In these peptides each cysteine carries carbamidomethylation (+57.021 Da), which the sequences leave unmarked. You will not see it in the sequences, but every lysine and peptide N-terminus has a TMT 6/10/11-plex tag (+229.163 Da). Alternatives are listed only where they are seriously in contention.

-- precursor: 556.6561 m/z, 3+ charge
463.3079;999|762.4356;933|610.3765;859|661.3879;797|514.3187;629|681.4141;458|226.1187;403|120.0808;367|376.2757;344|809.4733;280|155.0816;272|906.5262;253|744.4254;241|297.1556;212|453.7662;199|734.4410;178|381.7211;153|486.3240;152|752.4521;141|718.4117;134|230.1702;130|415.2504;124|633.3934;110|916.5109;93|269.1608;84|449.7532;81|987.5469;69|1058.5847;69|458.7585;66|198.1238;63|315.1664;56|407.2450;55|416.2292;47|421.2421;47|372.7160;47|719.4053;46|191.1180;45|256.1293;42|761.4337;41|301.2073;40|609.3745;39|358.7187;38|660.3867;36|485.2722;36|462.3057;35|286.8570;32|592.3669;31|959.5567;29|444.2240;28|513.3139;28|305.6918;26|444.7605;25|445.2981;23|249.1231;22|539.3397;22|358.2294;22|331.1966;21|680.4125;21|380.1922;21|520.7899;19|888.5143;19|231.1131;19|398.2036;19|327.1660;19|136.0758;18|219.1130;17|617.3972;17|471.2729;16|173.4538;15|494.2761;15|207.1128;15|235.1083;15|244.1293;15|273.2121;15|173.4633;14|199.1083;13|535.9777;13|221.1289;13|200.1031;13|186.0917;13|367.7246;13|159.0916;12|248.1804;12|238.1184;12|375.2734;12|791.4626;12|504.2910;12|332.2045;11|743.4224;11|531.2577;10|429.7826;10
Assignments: {"y1 +K": 376.2757, "y2 +S": 463.3079, "y3 +F": 610.3765, "y3++": 305.6918, "y4 +A": 681.4141, "y5 +A": 752.4521, "y6 +G": 809.4733, "y7 +P": 906.5262, "y7++": 453.7662, "y8++ +T": 504.2910, "b1 +A": 301.2073, "b2 +G": 358.2294, "b3 +G": 415.2504, "b4 +V": 514.3187, "b5 +F": 661.3879, "b6 +T": 762.4356, "b8 +PG": 916.5109, "b9 +A": 987.5469, "b10 +A": 1058.5847, "y2-H2O": 445.2981, "y3-H2O": 592.3669, "y4-H2O++": 332.2045, "y5-H2O": 734.4410, "y5-H2O++": 367.7246, "y6-H2O": 791.4626, "y7-H2O": 888.5143, "y7-H2O++": 444.7605, "b6-H2O": 744.4254, "a1": 273.2121, "a4": 486.3240, "a5": 633.3934, "a9": 959.5567, "int. PG": 155.0816, "int. AF-CO": 191.1180, "int. TP": 199.1083, "int. GAA": 200.1031, "int. FS-CO": 207.1128, "int. AF": 219.1130, "int. FT-CO": 221.1289, "int. PGA": 226.1187, "int. FT-H2O": 231.1131, "int. FS": 235.1083, "int. TPG-H2O": 238.1184, "int. FT": 249.1231, "int. TPG": 256.1293, "int. PGAA": 297.1556, "int. TPGA": 327.1660, "int. PGAAF": 444.2240, "int. PGAAFS": 531.2577, "immonium F": 120.0808, "intact tag": 230.1702}
Call: AGGVFTPGAAFSK
Conf.: 99%
Runners-up: n/a
Molecular formula: C72[13C]8H124N16[15N]2O20; Calculated mass: 1666.9448 Da; Precursor error: +1.0 ppm; Cleavages seen: 12 of 12; From protein: Saccharopine dehydrogenase-like oxidoreductase (SCCPDH, Q8NBX0); Protein positions: 395-407; Taxon: Homo sapiens; Residues the ladder does not order: none

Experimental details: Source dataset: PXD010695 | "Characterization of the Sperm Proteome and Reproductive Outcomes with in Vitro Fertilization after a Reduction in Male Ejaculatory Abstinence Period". The sample was prepared from Homo sapiens. Sample conditions: material: sperm from semen; clinical group: normal. Cleaved with trypsin. Note that the data were acquired on Orbitrap Fusion with HCD fragmentation.